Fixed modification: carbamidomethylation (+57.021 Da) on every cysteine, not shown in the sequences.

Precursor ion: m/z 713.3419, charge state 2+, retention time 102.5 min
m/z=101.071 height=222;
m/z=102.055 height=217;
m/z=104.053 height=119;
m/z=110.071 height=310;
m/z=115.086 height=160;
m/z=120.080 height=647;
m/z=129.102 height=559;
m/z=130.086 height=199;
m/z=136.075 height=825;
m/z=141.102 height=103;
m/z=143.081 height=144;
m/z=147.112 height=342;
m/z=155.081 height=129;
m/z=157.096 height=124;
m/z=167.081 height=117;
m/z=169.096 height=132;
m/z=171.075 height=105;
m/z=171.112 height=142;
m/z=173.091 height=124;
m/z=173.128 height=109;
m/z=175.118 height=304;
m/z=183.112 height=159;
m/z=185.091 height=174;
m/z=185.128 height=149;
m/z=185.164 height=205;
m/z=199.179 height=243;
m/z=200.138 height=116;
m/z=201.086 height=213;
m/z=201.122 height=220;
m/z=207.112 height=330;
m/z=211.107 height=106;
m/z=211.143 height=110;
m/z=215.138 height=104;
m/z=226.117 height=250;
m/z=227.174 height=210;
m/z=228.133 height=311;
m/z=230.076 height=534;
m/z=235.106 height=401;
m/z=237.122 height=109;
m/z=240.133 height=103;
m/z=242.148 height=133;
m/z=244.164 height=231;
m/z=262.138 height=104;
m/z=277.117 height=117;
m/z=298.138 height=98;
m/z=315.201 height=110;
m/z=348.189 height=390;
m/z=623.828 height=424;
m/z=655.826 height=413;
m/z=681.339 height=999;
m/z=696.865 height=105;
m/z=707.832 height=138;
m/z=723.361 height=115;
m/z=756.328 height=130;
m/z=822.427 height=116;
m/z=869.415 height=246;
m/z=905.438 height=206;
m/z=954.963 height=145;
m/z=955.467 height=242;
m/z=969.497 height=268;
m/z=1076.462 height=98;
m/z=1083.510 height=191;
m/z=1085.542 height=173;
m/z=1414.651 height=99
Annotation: y(1) +K 147.112, y(6) 756.328, y(7) +L 869.415, y(9) +DV 1083.510, y(11)++ +NI 655.826, b(2) +DN 230.076, y(1)-H2O 129.102, y(1)-NH3 130.086, imm. F 120.080
Call: DNIDVLCNFSTK
Conf.: 0.90
Modifications: only the fixed ones
Molecular formula: C60H96N16O22S
Calculated monoisotopic mass: 1424.6606 Da
Intensity explained: 23%
Backbone bonds with an ion: 6 of 11
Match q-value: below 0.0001
Stretches of unproven order: D4-V5, C7-T11

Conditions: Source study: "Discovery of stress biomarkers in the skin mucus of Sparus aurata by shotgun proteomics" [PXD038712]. The sample originates from Sparus aurata. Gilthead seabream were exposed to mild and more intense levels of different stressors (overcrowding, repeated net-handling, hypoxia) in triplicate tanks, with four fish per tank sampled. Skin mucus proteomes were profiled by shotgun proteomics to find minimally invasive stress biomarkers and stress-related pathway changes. Sample conditions: material: skin mucus; treatment: repeated net-handling. The peptides result from digestion with trypsin. Source instrument: Q Exactive.